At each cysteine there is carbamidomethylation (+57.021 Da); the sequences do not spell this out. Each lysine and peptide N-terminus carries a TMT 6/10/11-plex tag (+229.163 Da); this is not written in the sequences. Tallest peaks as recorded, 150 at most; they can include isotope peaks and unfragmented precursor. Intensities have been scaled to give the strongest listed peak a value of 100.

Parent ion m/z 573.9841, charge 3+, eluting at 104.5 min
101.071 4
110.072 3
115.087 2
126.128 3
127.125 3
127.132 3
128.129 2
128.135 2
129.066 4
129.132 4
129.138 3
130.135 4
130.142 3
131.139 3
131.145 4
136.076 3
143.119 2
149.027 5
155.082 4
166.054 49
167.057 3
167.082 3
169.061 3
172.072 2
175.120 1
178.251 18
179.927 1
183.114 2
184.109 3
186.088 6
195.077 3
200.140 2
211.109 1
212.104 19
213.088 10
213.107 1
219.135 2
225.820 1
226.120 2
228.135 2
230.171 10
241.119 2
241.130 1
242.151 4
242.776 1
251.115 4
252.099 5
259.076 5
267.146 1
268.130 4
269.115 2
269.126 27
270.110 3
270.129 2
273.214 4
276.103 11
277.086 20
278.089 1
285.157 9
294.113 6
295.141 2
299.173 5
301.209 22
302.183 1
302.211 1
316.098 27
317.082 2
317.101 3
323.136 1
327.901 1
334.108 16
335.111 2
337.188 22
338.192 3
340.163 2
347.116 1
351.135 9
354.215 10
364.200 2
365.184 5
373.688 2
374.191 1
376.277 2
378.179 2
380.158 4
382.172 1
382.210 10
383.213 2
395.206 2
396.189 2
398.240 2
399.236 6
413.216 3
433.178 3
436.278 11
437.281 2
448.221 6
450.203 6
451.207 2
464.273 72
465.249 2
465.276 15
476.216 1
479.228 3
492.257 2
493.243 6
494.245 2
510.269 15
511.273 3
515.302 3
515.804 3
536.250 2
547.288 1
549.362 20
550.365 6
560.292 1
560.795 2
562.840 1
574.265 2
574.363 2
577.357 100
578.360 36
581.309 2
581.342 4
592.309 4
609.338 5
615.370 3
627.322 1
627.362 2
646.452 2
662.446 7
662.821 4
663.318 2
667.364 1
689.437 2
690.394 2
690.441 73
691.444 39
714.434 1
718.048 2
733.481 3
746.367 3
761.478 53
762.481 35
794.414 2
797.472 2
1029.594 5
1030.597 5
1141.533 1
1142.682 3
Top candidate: AYILAPNGLQVGQM[Oxidation], 99%
Modified residues: oxidation on M14
Molecular formula: C74[13C]4H127N18[15N]O22S
Theoretical neutral mass: 1718.9228 Da
Precursor error: +4.4 ppm
Explained intensity: 74%
Protein match: Large ribosomal subunit protein uL2 (rplB, B8G1W9)
Protein's organism: Desulfitobacterium hafniense
Precursor neutral mass: 1718.930 Da
Termini: one end was not made by the enzyme
Order taken from the database: P6-G8
Fragment ions: 101.071 -> Q immonium, 126.128 -> tag reporter, 127.125 -> tag reporter, 127.132 -> tag reporter, 128.129 -> tag reporter, 128.135 -> tag reporter, 129.132 -> tag reporter, 129.138 -> tag reporter, 130.135 -> tag reporter, 130.142 -> tag reporter, 131.139 -> tag reporter, 131.145 -> tag reporter, 136.076 -> Y immonium, 166.054 -> y1, 167.057 -> y1+i, 172.072 -> int NG, 184.109 -> int PN-CO, 186.088 -> int GQ, 200.140 -> int QV-CO, 212.104 -> int PN, 213.107 -> int PN+i, 228.135 -> int QV, 230.171 -> cleaved tag, 242.151 -> int LQ, 269.126 -> int PNG, 270.129 -> int PNG+i, 273.214 -> a1, 276.103 -> y2-H2O, 277.086 -> y2-NH3, 278.089 -> y2-NH3+i, 285.157 -> int NGL, 294.113 -> y2, 299.173 -> int GLQ, 301.209 -> b1, 302.211 -> b1+i, 334.108 -> y3-NH3, 335.111 -> y3-NH3+i, 340.163 -> int APNG, 351.135 -> y3, 382.210 -> int PNGL, 383.213 -> int PNGL+i, 398.240 -> int GLQV, 413.216 -> int NGLQ, 433.178 -> y4-NH3, 436.278 -> a2, 437.281 -> a2+i, 450.203 -> y4, 451.207 -> y4+i, 464.273 -> b2, 465.276 -> b2+i, 510.269 -> int PNGLQ, 511.273 -> int PNGLQ+i, 549.362 -> a3, 550.365 -> a3+i, 577.357 -> b3, 578.360 -> b3+i, 609.338 -> int PNGLQV, 662.446 -> a4, 690.441 -> b4, 691.444 -> b4+i, 733.481 -> a5, 761.478 -> b5, 762.481 -> b5+i, 1029.594 -> b8, 1030.597 -> b8+i, 1142.682 -> b9

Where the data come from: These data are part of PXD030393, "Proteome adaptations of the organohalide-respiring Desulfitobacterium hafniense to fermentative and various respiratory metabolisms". The sample derives from Desulfitobacterium hafniense DCB-2. Sample conditions: strain: DCB-2; material: cells; extract: OFF-Gel peptide fraction; fraction: 04. Cleavage enzyme: trypsin. Spectra were recorded on Orbitrap Fusion Lumos using HCD fragmentation.